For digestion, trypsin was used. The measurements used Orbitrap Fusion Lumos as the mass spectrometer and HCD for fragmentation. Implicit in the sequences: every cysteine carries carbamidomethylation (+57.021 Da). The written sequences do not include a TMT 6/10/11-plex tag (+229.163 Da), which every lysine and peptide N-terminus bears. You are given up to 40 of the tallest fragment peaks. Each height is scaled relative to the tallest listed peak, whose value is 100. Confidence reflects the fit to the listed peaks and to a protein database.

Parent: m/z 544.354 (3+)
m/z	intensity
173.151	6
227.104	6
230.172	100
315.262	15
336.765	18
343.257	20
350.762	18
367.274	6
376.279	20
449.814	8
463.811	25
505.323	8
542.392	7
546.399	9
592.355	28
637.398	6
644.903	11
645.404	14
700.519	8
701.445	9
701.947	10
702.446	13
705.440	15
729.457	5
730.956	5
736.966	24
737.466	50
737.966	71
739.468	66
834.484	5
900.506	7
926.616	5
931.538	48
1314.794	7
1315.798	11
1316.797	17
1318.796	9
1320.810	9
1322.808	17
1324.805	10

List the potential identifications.
LKPEISQ(deam)K, 99%

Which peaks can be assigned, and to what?
376.28 y1 | 505.32 y2 | 592.36 y3 | 705.44 y4 | 834.48 y5 | 931.54 y6 | 644.90 y7++ | 343.26 b1 | 700.52 b2 | 350.76 b2++ | 926.62 b4 | 463.81 b4++ | 315.26 a1 | 230.17 whole tag | 645.40 y7++ M+1

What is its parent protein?
Transcriptional regulator, MarR family (Dhaf_0324, B8G0X2), residues 49 to 56.